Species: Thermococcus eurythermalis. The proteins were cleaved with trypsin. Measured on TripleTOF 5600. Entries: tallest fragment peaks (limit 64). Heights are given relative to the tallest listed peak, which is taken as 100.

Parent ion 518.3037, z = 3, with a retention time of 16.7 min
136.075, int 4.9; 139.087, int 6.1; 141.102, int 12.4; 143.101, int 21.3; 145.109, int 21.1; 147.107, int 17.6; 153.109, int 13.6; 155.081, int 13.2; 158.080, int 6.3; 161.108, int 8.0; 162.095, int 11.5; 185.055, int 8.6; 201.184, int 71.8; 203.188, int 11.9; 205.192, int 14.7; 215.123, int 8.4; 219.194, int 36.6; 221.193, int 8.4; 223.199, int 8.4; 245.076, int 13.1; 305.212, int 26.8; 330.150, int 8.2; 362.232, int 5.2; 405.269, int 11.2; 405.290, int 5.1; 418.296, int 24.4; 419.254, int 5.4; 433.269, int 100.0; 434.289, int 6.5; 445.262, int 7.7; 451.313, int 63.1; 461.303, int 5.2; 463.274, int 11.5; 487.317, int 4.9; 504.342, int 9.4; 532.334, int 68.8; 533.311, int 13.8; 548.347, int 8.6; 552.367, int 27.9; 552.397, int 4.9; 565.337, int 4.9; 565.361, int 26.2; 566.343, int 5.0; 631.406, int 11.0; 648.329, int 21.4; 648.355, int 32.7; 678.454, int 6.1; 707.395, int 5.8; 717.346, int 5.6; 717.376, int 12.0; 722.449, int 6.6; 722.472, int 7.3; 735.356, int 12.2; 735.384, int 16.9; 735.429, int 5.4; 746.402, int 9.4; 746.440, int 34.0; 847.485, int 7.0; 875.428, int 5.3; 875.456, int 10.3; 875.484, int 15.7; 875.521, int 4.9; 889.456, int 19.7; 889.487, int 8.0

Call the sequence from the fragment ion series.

Since the precursor at m/z 518.3037 has charge 3+, its neutral mass is 1551.889 Da.

The y series is read from the C-terminus and starts from water plus a proton (19.018):
y1 451.313: +432.295 = K(+304.21)
y2 565.361: +114.048 = N
y3 678.454: +113.093 = L/I
Step from the final y ion to the whole peptide (MH+): 874.44 = residues left unassigned

b series, N-terminal end first, starting from the mass of a proton (1.007):
b1 433.269: +432.262 = Q with the terminal +304.21
b2 532.334: +99.065 = V
b3 631.406: +99.072 = V
b4 746.440: +115.034 = D
b5 875.484: +129.044 = E
Difference between MH+ less water and the last b ion: 659.40 = residues left unassigned

The matched peptide reads (+304.21)-QVVDEINK(+304.21) and has a calculated mass of 1551.908 Da. The ladders do not distinguish L from I.

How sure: 90%
Peak annotations: y1 = 451.313 | y2 = 565.361 | y3 = 678.454 | b1 = 433.269 | b2 = 532.334 | b3 = 631.406 | b4 = 746.440 | b5 = 875.484 | y1-NH3 = 434.289 | y2-NH3 = 548.347 | a1 = 405.269 | a2 = 504.342 | a5 = 847.485 | cleaved tag = 305.212